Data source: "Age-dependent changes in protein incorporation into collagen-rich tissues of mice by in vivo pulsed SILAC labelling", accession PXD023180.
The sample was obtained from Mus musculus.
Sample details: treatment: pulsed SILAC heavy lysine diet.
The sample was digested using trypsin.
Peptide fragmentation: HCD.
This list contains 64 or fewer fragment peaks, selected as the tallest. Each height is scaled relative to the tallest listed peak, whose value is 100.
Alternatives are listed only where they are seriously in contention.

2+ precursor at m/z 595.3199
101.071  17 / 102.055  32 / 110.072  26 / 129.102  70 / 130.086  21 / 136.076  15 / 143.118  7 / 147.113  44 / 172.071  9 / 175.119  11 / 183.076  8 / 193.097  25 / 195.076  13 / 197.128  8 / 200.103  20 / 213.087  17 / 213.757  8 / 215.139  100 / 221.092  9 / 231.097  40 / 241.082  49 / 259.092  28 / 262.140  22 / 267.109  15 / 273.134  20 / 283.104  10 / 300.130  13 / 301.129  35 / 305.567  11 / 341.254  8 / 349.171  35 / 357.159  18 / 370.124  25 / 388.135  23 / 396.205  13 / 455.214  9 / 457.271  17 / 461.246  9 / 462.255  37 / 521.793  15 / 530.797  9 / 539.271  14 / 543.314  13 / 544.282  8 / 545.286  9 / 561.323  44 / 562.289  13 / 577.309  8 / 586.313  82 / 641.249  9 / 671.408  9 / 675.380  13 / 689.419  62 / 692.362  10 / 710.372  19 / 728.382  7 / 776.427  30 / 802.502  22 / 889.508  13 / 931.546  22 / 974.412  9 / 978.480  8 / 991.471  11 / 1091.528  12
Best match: EEEIKVLSDK, 99%
Theoretical neutral mass: 1188.6238 Da | Matched intensity: 55% | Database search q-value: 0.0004 | Protein match: Tropomyosin alpha-1 chain (Tpm1, P58771) | Residues whose order the peaks leave open: none
Explained peaks: a1 (102.06); y1-H2O (129.10); y1-NH3 (130.09); y1 (147.11); a2 (231.10); b2-H2O (241.08); b2 (259.09); y2 (262.14); int IKV (341.25); y3 (349.17); b3-H2O (370.12); b3 (388.14); y8-H2O 2+ (457.27); y4 (462.26); y9-H2O 2+ (521.79); y9 2+ (530.80); y5-H2O (543.31); y5 (561.32); prec-H2O 2+ (586.31); y6-H2O (671.41); y6 (689.42); b6-H2O (710.37); b6 (728.38); y7 (802.50); y8 (931.55)